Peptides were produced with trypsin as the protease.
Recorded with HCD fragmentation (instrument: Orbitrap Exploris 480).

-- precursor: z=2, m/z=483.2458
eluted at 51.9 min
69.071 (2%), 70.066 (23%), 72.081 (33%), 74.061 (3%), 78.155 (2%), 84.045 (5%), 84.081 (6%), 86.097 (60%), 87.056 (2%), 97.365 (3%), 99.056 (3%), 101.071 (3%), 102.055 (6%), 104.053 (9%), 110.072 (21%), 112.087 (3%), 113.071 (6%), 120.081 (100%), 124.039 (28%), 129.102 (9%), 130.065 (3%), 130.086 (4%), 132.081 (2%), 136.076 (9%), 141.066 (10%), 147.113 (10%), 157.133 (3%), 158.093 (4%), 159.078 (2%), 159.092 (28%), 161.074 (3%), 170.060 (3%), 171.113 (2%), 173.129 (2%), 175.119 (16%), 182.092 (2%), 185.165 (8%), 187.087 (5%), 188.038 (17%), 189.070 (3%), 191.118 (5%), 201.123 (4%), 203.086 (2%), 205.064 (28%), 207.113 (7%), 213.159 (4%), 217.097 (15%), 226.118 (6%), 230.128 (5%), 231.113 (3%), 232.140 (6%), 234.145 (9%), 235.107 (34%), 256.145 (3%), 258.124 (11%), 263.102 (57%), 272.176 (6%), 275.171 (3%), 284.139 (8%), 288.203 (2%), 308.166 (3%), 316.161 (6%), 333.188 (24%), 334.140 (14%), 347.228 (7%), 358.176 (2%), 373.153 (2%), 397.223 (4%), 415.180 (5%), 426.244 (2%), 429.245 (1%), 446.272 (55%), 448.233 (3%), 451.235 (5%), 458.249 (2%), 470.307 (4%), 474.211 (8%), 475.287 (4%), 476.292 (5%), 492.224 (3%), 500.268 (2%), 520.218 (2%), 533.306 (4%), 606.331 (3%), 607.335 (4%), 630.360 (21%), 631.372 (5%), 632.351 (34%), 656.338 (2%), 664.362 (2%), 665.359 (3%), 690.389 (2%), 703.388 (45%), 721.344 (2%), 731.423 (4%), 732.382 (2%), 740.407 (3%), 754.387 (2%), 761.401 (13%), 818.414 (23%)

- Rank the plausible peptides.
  {"FDAWITGR": "firm, 99%"}

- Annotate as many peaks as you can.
  74.061 -> T immonium | 86.097 -> L/I immonium | 112.087 -> R-NH3 immonium | 120.081 -> F immonium | 141.066 -> TG-H2O internal | 158.093 -> y1-NH3 | 159.078 -> TG internal | 159.092 -> W immonium | 175.119 -> y1 | 230.128 -> AW-CO internal | 232.140 -> y2 | 235.107 -> a2 | 258.124 -> AW internal | 263.102 -> b2 | 308.166 -> y5-NH3^2 | 316.161 -> y3-NH3 | 333.188 -> y3 | 334.140 -> b3 | 373.153 -> DAW internal | 429.245 -> y4-NH3 | 446.272 -> y4 | 492.224 -> a4 | 520.218 -> b4 | 632.351 -> y5 | 703.388 -> y6 | 818.414 -> y7
Looks chimeric with: GM[+15.9949]MPWISK, 2+, precursor 483.23. Ions: 147.113 -> y1 | 205.064 -> b2 | 234.145 -> y2 | 347.228 -> y3 | 533.306 -> y4 | 630.360 -> y5 | 761.401 -> y6